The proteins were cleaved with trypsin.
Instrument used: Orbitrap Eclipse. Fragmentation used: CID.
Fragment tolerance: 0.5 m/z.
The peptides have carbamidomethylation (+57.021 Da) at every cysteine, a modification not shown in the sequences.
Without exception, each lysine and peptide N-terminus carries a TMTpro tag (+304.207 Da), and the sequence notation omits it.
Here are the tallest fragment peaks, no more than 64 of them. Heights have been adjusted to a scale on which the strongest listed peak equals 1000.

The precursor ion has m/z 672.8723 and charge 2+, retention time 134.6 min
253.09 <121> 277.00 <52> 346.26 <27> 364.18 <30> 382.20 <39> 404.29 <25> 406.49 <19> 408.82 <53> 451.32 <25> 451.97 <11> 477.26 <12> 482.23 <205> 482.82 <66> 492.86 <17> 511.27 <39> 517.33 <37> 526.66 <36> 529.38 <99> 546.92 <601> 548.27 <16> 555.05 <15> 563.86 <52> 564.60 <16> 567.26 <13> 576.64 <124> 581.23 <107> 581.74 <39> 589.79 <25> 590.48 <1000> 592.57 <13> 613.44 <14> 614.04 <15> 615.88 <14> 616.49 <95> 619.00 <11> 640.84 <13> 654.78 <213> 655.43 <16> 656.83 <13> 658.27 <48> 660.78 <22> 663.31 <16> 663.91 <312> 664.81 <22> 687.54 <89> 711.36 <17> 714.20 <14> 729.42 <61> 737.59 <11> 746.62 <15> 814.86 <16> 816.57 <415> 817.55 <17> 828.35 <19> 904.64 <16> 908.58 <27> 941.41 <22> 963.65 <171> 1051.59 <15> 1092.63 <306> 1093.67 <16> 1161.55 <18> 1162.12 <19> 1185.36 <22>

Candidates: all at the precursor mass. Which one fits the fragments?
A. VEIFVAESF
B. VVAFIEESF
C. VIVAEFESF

It's C: VIVAEFESF. The b and y ion matches total 6 for A, 7 for B and 14 for C.

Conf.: confident, 99%
Assignments:
b5: 816.57
precursor-H2O^2: 663.91
b7: 1092.63
b6: 963.65
y2: 253.09
y4: 529.38
b3: 616.49
b4: 687.54
y6: 729.42
y5: 658.27
y3: 382.20
y4-H2O: 511.27
b2: 517.33
y3-H2O: 364.18
b1: 404.29
y8: 941.41
b5+i: 817.55
b7+i: 1093.67